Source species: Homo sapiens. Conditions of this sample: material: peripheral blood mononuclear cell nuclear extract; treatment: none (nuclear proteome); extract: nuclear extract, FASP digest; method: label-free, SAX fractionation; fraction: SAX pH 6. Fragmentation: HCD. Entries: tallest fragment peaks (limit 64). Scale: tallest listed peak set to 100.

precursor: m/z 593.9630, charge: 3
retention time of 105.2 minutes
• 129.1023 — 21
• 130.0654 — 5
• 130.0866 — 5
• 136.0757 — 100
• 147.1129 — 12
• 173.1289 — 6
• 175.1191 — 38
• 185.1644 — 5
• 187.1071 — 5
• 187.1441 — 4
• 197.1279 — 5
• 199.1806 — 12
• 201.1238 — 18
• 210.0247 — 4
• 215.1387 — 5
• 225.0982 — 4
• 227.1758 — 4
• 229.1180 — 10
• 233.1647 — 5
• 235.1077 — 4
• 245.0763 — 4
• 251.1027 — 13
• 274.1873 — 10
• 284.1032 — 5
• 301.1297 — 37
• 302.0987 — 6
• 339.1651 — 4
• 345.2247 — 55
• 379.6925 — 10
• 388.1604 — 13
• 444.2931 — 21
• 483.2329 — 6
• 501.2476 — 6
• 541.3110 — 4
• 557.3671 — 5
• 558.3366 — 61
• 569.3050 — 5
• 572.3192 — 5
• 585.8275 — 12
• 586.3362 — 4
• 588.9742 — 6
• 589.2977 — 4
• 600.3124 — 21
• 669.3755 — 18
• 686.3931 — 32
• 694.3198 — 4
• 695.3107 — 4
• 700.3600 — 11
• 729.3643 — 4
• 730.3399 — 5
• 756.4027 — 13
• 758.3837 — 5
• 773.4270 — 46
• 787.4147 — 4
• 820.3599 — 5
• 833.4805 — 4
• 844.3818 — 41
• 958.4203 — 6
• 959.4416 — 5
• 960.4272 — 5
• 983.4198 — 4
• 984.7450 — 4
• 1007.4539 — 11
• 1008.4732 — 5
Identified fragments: 175.12 y1 +R, 274.19 y2 +V, 345.22 y3 +A, 444.29 y4 +V, 558.34 y5 +N, 686.39 y6 +Q, 773.43 y7 +S, 301.13 b2 +YH, 388.16 b3 +S, 501.25 b4 +L, 600.31 b5 +V, 729.36 b6 +E, 844.38 b7 +D, 1007.45 b8 +Y, 541.31 y5-17, 669.38 y6-17, 756.40 y7-17, 483.23 b4-18, 572.32 a5, 173.13 internal SL-28, 201.12 internal SL, 225.10 internal HS, 229.12 internal VE, 245.08 internal ED, 251.10 internal YS, 136.08 imm Y
Candidates:
1) YHSLVEDYSQNVAVR	confident
Modifications: none
Formula: C78H118N22O26
Calculated monoisotopic mass: 1778.8588 Da
Mass error: +4.7 ppm
Intensity explained: 72%
Protein: DNA mismatch repair protein Msh6 (MSH6, P52701)
Order taken from the database: Y1-H2